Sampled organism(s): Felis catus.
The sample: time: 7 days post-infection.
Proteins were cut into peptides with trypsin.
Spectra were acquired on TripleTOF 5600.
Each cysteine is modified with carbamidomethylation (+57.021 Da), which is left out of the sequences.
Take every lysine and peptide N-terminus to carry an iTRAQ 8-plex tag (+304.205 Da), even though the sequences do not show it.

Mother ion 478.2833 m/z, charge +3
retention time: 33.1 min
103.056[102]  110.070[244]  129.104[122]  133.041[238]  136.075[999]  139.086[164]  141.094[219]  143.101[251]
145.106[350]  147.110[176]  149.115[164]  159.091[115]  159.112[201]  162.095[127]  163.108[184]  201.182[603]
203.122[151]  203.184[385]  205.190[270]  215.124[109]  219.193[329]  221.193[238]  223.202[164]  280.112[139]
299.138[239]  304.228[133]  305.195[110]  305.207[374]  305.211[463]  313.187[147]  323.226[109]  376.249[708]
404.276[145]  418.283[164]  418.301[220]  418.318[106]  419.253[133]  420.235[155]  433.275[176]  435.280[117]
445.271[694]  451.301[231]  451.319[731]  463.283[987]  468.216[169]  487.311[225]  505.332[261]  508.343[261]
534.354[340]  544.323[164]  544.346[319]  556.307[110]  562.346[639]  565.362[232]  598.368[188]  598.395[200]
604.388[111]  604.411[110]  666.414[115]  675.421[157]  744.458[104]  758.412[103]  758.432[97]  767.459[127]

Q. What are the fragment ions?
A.
133.04  imm. C(cam)
305.21  tag ion
376.25  b(1)
435.28  a(2)
445.27  b(2)-18
451.32  y(1)
463.28  b(2)
534.35  a(3)
544.35  b(3)-18
562.35  b(3)
598.40  y(2)
675.42  b(4)
758.41  y(3)

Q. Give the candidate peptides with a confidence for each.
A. ASVLCFK
P(correct): 0.99
Could also be: nothing close

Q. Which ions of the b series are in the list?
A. b1, b2, b3 and b4.

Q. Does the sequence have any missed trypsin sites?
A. None were missed.